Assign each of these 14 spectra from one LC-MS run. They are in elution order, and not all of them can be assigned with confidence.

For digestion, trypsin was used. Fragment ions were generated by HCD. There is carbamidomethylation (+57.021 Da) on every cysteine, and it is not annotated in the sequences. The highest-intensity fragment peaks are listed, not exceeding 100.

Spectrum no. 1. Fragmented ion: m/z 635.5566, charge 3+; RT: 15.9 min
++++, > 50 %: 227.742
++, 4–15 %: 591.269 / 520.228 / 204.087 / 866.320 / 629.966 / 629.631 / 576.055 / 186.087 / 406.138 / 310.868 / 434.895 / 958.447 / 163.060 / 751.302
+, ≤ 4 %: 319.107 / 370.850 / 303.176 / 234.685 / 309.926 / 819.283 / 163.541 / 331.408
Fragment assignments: 591.269 is y5; 520.228 is y4; 866.320 is y7; 406.138 is b4; 751.302 is y6; 319.107 is b3; 303.176 is y2
Top candidate: CSASCQCGQDCAGCQR (confidence 0.90)
Precursor mass error: -0.4 ppm
Backbone bonds with an ion: 7 of 15

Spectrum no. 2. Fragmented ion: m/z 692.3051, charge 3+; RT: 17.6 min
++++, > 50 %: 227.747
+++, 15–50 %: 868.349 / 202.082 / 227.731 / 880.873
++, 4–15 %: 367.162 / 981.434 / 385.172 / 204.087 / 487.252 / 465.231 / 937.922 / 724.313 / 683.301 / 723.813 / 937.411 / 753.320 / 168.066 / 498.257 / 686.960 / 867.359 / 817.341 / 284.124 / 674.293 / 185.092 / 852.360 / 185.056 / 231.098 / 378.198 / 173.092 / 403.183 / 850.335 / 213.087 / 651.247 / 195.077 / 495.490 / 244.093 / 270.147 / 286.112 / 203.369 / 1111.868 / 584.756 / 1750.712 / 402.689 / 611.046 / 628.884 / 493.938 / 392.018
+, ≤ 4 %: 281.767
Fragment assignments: 202.082 is b2; 880.873 is y16++; 487.252 is y4; 724.313 is y12++ 13C; 723.813 is y12++; 937.411 is y17++; 852.360 is y15++; 185.056 is b2-NH3
Top candidate: SNLGADAPHQNGECHPNEK (confidence 0.90)
Precursor mass error: +0.6 ppm
Backbone bonds with an ion: 5 of 18

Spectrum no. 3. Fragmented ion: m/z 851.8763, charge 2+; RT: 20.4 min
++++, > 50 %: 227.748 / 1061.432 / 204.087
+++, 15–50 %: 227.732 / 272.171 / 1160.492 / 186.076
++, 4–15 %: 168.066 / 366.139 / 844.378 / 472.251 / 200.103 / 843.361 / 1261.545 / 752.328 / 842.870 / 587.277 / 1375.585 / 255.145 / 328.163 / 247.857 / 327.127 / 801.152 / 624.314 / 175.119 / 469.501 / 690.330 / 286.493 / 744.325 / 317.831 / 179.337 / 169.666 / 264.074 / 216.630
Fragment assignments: 1061.432 is y10; 272.171 is y2; 1160.492 is y11; 844.378 is y8; 472.251 is y4; 200.103 is b2; 843.361 is p-NH3++; 1261.545 is y12; 752.328 is y14++; 842.870 is p-H2O++; 587.277 is y5; 1375.585 is y13; 255.145 is y2-NH3; 328.163 is b3; 624.314 is b6-H2O; 175.119 is y1
Top candidate: AQQNTVGCGAEDAEPR (confidence 0.99)
Precursor mass error: +0.2 ppm
Backbone bonds with an ion: 10 of 15

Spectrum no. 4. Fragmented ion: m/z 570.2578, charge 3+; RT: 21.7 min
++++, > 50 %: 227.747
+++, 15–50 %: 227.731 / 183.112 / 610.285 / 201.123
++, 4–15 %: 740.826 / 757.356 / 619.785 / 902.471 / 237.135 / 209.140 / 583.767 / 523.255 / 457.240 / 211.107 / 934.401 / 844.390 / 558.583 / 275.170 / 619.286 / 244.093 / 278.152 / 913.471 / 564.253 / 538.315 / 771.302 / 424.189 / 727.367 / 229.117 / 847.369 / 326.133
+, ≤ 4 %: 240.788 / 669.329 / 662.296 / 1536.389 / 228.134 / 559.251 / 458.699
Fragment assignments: 610.285 is y6; 201.123 is a2; 740.826 is y14++; 757.356 is y7; 619.785 is y12++ 13C; 583.767 is y11++; 523.255 is y5; 211.107 is b2-H2O; 934.401 is b9-H2O; 844.390 is y8; 619.286 is y12++; 278.152 is y2; 564.253 is p-H2O+++; 424.189 is b8-H2O++; 229.117 is b2; 847.369 is b8-H2O; 326.133 is b3-H2O; 662.296 is b6-H2O
Top candidate: EVDQAHGQSFSSSAMK (confidence 0.99)
Precursor mass error: -0.4 ppm
Backbone bonds with an ion: 8 of 15

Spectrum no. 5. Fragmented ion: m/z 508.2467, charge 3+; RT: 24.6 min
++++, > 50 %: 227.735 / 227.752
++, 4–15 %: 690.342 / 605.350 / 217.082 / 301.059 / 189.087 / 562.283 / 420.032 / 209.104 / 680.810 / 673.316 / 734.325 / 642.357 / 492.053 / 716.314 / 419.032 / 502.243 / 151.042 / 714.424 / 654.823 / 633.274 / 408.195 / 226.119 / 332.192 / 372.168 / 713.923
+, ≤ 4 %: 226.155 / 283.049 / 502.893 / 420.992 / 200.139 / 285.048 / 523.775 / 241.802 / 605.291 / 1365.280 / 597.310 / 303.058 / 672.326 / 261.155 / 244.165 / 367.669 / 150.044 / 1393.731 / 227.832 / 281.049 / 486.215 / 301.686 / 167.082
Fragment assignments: 690.342 is y6; 562.283 is y5; 209.104 is b2; 673.316 is y6-NH3; 734.325 is b7; 716.314 is b7-H2O; 502.243 is p-H2O+++; 633.274 is b6; 408.195 is b8-H2O++; 332.192 is y3; 372.168 is b3; 672.326 is y6-H2O; 261.155 is y2; 367.669 is b7++; 486.215 is b5
Top candidate: AHYGGFTVQTEANK (confidence 0.99)
Precursor mass error: -1.9 ppm
Backbone bonds with an ion: 9 of 13

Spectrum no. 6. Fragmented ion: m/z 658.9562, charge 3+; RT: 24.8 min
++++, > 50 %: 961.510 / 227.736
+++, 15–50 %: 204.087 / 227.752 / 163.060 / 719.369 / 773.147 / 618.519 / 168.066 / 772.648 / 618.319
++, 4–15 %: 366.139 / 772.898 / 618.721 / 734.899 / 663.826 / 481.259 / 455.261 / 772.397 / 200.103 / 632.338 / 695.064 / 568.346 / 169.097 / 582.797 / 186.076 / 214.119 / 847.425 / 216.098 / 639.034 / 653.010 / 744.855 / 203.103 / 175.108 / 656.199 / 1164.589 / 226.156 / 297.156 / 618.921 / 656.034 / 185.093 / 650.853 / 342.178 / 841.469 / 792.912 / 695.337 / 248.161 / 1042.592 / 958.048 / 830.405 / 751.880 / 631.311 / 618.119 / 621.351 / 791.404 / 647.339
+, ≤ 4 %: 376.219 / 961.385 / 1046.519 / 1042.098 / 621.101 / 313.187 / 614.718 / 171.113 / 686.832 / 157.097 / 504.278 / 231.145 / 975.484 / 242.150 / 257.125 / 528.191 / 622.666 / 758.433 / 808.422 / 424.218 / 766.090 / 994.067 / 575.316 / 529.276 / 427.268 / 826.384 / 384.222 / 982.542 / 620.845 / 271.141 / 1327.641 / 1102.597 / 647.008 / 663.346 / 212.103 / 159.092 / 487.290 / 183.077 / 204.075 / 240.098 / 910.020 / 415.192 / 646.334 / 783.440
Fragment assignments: no assignments
Top candidate: no reliable match

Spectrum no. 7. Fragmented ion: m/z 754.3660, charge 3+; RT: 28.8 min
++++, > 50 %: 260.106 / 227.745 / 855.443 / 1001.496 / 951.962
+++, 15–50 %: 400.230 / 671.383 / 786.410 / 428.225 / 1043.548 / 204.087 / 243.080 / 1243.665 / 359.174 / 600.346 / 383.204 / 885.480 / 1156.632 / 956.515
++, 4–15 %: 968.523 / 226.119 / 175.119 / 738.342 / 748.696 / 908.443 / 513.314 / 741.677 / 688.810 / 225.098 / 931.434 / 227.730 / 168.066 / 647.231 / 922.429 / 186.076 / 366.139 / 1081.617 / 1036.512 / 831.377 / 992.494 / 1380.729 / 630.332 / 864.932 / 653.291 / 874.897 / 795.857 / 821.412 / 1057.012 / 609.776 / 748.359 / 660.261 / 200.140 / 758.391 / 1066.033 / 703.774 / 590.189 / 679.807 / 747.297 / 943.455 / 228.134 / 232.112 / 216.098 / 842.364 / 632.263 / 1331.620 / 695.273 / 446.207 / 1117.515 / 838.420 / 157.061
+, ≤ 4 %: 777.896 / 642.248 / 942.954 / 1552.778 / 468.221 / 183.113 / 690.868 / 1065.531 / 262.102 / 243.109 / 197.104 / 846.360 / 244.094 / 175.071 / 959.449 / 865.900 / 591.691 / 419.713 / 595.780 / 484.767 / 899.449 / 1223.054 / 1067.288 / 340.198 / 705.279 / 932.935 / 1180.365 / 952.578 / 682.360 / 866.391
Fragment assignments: 260.106 is b2; 1001.496 is y20++; 951.962 is y19++; 400.230 is y3; 671.383 is y6; 786.410 is y7; 1043.548 is y10; 243.080 is b2-NH3; 1243.665 is y12; 359.174 is b3; 600.346 is y5; 383.204 is y3-NH3; 885.480 is y8; 1156.632 is y11; 956.515 is y9; 226.119 is internal PQ; 175.119 is y1; 738.342 is b15++; 748.696 is p-NH3+++; 908.443 is y18++; 513.314 is y4; 688.810 is b14++; 225.098 is internal SH; 931.434 is b19++; 922.429 is b19-H2O++; 831.377 is b17++; 992.494 is y20-H2O++; 1380.729 is y13; 864.932 is y17++; 653.291 is b13++; 874.897 is b18++; 795.857 is b16++; 821.412 is y16++; 1057.012 is y21-NH3++; 609.776 is b12++; 748.359 is p-H2O+++; 200.140 is internal QV-CO; 1066.033 is y21++ 13C; 679.807 is b14-H2O++; 943.455 is y19-NH3++; 228.134 is internal QV; 232.112 is a2; 446.207 is b4; 157.061 is internal SS-H2O; 777.896 is y15++; 942.954 is y19-H2O++; 690.868 is y13++; 1065.531 is y21++; 262.102 is internal SSS; 197.104 is internal SH-CO; 244.094 is internal SSS-H2O; 175.071 is internal SS; 899.449 is y18-H2O++
Top candidate: MQVSSSSSSHSLSAVDASLPQR (confidence 0.99)
Precursor mass error: +0.4 ppm
Backbone bonds with an ion: 19 of 21

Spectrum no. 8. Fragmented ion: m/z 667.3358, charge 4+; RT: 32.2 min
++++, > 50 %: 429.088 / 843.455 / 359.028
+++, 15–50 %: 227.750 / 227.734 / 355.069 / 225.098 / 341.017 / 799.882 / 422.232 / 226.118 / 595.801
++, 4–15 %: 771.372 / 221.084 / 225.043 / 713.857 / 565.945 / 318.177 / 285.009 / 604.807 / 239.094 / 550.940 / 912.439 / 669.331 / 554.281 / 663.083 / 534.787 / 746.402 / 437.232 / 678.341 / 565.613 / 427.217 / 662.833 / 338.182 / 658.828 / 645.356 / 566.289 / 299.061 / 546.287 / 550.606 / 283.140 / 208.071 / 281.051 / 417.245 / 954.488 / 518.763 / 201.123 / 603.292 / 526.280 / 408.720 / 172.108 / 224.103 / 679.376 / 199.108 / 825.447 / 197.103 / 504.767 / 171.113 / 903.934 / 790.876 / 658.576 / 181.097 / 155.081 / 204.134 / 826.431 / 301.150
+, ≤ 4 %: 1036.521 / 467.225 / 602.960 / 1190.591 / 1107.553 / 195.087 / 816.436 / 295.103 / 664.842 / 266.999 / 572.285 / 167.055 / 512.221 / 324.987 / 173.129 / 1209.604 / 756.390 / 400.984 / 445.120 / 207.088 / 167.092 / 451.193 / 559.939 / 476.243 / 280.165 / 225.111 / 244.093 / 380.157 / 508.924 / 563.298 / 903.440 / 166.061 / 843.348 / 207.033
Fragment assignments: 843.455 is y8; 225.098 is b2; 799.882 is b15++; 422.232 is y8++; 226.118 is internal PQ; 595.801 is b11-H2O++; 771.372 is b14++; 713.857 is b13++; 565.945 is b16+++; 318.177 is y3; 604.807 is b11++; 912.439 is b17++; 669.331 is b12-H2O++; 554.281 is b10++; 663.083 is p-NH3++++; 534.787 is y10++; 746.402 is y7; 437.232 is b8++; 678.341 is b12++; 427.217 is internal PTVE; 662.833 is p-H2O++++; 338.182 is b3; 645.356 is y6; 566.289 is b5; 546.287 is y5; 283.140 is internal GPQ; 417.245 is y4; 954.488 is y9-NH3; 518.763 is b9++; 201.123 is internal TV; 408.720 is b7++; 679.376 is b6; 199.108 is internal PT; 825.447 is y8-H2O; 197.103 is a2; 171.113 is internal PT-CO; 790.876 is b15-H2O++; 181.097 is internal PT-H2O; 155.081 is internal GP; 204.134 is y2; 826.431 is y8-NH3; 301.150 is y3-NH3; 1036.521 is b9; 467.225 is b4; 1190.591 is b11-H2O; 1107.553 is b10; 195.087 is internal HG; 816.436 is b7; 173.129 is internal TV-CO; 207.088 is b2-H2O; 167.092 is internal HG-CO; 476.243 is b13+++; 225.111 is b4-H2O++; 244.093 is internal ADG; 563.298 is y11++; 903.440 is b17-H2O++
Top candidate: SHIEVIHGYATFADGPQPTVEVNGK (confidence 0.99)
Precursor mass error: +0.2 ppm
Backbone bonds with an ion: 22 of 24

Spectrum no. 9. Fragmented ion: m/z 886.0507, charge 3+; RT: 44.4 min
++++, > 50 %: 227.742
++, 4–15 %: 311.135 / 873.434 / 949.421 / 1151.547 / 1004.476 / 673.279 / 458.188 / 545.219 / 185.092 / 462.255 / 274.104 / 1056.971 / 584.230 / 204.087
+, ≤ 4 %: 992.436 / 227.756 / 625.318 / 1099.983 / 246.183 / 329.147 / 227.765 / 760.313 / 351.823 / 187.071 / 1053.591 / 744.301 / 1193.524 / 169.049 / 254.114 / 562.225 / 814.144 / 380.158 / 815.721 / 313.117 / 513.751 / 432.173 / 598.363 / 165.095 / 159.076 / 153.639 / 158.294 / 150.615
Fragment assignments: 311.135 is b4-H2O; 873.434 is y7; 1151.547 is y9; 1004.476 is y8; 673.279 is b8; 458.188 is b5; 545.219 is b6; 185.092 is b2; 462.255 is y4; 274.104 is internal SGE; 584.230 is b7-H2O; 992.436 is y19++; 625.318 is y5; 1099.983 is y22++; 246.183 is y2; 329.147 is b4; 760.313 is b9; 254.114 is b3-H2O
Top candidate: [Acetyl]-AASGESGASGGGGSTEEAFMTFYSEVK (confidence 0.90)
Precursor mass error: +0.8 ppm
Backbone bonds with an ion: 12 of 26

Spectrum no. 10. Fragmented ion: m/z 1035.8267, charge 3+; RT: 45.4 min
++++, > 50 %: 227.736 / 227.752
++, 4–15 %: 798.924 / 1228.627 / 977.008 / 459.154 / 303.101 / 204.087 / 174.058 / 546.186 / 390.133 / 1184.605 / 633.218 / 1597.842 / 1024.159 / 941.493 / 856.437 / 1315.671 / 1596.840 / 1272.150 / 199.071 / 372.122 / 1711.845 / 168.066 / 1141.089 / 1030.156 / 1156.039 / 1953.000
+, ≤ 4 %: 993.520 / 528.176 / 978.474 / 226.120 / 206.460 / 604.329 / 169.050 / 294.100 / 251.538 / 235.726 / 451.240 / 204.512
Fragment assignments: 798.924 is y13++; 977.008 is y17++; 459.154 is b4-H2O; 303.101 is b2; 174.058 is b1; 546.186 is b5-H2O; 390.133 is b3; 1184.605 is y22++; 633.218 is b6-H2O; 1597.842 is y13 13C; 941.493 is y16++; 856.437 is y14++; 1596.840 is y13; 372.122 is b3-H2O; 1711.845 is y14; 1141.089 is y21++; 1030.156 is p-NH3+++; 1953.000 is y17; 993.520 is y8; 604.329 is y5
Top candidate: [Acetyl]-MESSSSSSGSALAAVDPQLQHFIEVETQK (confidence 0.90)
Precursor mass error: -0.8 ppm
Backbone bonds with an ion: 11 of 28

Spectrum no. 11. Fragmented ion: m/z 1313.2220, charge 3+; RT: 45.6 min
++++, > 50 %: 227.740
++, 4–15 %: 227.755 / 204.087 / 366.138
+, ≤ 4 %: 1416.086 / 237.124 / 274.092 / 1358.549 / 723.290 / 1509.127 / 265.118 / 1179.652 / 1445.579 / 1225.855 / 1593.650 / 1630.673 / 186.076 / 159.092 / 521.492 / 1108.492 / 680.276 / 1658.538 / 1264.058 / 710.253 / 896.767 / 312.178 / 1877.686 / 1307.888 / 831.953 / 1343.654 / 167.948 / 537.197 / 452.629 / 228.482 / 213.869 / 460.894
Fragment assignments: 237.124 is a2; 1358.549 is y12; 723.290 is y13++; 265.118 is b2; 1445.579 is y13; 159.092 is Imm-W; 1108.492 is b9; 710.253 is y6
Top candidate: TYAQSQGWWTGEDEFNFAQVFSPADDHLDCCAGK (confidence 0.60) or none of these (confidence 0.40)

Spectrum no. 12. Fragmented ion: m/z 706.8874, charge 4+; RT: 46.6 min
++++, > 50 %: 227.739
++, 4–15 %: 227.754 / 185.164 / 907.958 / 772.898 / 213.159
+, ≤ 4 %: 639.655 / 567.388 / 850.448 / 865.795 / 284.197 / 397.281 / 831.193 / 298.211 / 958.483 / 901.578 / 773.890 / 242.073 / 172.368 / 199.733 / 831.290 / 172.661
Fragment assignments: 185.164 is a2; 907.958 is y16++; 213.159 is b2; 567.388 is b6; 850.448 is y15++; 284.197 is b3; 397.281 is b4; 958.483 is y17++
Top candidate: VIALIGIASATDGVVTQFHSLPVEMQK (confidence 0.90)
Precursor mass error: +0.0 ppm
Backbone bonds with an ion: 7 of 26

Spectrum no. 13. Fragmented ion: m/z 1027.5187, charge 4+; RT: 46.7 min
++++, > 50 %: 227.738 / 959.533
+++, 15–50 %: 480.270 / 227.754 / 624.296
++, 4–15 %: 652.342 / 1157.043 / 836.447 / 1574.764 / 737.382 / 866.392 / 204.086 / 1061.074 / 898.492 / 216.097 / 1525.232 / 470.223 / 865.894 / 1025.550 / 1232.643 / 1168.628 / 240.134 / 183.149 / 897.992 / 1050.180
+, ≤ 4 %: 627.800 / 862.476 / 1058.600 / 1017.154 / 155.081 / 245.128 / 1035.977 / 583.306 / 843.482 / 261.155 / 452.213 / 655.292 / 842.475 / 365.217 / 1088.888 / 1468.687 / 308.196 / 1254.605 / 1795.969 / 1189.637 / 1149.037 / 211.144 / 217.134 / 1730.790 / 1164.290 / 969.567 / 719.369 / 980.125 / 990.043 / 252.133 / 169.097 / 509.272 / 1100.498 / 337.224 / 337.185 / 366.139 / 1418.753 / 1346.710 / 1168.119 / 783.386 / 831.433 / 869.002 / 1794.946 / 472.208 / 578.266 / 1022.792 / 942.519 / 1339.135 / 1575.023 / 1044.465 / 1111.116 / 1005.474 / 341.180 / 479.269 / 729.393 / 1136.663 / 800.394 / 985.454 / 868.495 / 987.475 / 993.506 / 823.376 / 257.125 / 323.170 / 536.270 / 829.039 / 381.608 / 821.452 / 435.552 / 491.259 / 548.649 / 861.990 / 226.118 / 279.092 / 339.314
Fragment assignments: 959.533 is y8; 480.270 is y8++; 652.342 is y5; 1157.043 is b22++; 1574.764 is b31++; 866.392 is b16++ 13C; 1061.074 is y20-NH3++; 898.492 is y17++ 13C; 216.097 is b2; 1525.232 is b30++; 470.223 is internal PAATE; 865.894 is b16++; 240.134 is internal PAA; 897.992 is y17++; 627.800 is b11++; 862.476 is y7; 1058.600 is y9; 1035.977 is b20++; 583.306 is internal PAATEI; 261.155 is y2; 655.292 is internal PEEEAV; 365.217 is internal IPGP; 1468.687 is b29++; 308.196 is internal PPL; 1254.605 is b11; 1730.790 is b16; 252.133 is internal PGP; 509.272 is internal PGPLGS; 1100.498 is b21++; 472.208 is b4; 578.266 is b10++; 1339.135 is b26++; 341.180 is internal PAAT; 985.454 is b19++
Top candidate: SQQQKPEEEAVSSSQSPAATEIPGPLGSDLVPPLPFFNK (confidence 0.90)
Precursor mass error: -0.7 ppm
Backbone bonds with an ion: 16 of 38

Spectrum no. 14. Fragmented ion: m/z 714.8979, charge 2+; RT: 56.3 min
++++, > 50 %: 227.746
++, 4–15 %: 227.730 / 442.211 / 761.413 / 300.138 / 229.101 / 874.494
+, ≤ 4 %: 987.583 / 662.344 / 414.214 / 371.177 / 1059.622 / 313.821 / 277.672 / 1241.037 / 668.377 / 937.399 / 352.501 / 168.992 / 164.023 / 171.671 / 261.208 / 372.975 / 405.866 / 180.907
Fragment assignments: 442.211 is b5; 761.413 is y8; 874.494 is y9; 987.583 is y10; 668.377 is b7
Top candidate: GAAQNIIRASTGAAK (confidence 0.60) or none of these (confidence 0.40)